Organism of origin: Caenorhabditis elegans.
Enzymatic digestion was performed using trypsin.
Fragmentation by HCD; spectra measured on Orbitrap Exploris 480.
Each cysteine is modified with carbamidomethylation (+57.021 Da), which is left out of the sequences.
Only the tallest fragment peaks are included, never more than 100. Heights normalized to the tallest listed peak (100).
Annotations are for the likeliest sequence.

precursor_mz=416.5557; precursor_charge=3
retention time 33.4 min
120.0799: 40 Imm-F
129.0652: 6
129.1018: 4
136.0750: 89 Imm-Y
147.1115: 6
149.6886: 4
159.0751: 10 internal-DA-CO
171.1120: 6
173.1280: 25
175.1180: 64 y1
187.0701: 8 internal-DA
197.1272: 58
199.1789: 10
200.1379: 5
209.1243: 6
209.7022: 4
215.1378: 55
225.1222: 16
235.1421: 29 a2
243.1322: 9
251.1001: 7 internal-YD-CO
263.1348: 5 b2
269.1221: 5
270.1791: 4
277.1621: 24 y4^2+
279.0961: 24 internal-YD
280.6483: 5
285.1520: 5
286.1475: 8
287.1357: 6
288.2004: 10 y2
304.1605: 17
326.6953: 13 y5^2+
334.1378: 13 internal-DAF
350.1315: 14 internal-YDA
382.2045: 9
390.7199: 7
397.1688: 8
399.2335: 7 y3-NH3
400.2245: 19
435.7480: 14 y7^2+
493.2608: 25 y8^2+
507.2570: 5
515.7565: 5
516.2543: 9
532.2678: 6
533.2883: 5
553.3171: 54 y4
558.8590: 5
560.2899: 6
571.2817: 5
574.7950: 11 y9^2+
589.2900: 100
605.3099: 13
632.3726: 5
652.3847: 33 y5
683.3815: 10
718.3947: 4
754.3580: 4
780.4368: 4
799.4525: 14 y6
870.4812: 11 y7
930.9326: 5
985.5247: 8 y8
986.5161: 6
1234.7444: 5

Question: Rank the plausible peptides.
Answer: VYDAFVHQLR
Est. probability: 0.99
Could also be: n/a

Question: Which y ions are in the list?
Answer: y1, y2, y4, y5, y6, y7, y8 and y9.